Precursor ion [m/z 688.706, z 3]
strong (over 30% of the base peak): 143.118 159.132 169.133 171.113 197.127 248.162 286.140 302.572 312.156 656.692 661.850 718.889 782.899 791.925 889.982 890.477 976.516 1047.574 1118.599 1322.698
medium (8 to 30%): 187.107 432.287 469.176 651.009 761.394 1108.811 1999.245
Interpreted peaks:
m/z 248.162: y2
m/z 432.287: y4
m/z 761.394: y7
m/z 976.516: y9
m/z 1047.574: y10
m/z 1118.599: y11
m/z 1322.698: y13
m/z 661.850: y13^2
m/z 791.925: y15^2
m/z 889.982: y17^2
m/z 171.113: b2
m/z 286.140: b3
m/z 143.118: a2
m/z 169.133: internal PV-28
m/z 197.127: internal PV
m/z 312.156: internal DPV
m/z 890.477: y17^2 13C
First choice: VADPVFIGFAASKDVDIATK
Conf.: high, 99%
Molecular formula: C95H150N22O29 | Calculated mass: 2063.0939 Da | Intensity explained: 69% | Protein match: UDP-N-acetylglucosamine diphosphorylase (ASPBRDRAFT_48891, A0A1L9U4I9) | Location: 283-302 | Protein's organism: Aspergillus brasiliensis | Observed mass: 2063.096 Da | Residues whose order the peaks leave open: V1-A2, P4-V5, F6-I7, G8-F9, S12-K13, D14-D16, I17-A18, T19-K20

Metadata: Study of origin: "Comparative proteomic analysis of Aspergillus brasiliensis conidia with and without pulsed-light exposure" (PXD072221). Sample organism: Aspergillus brasiliensis CBS 101740. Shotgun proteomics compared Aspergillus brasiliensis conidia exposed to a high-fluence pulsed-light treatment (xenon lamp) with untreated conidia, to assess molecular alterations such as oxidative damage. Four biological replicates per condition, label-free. Conditions of this sample: strain: CBS 101740; material: conidia; treatment: pulsed light; dose: 1.24 J/cm2. Peptides were generated by digestion with trypsin. Tandem mass spectra were obtained on Q Exactive HF.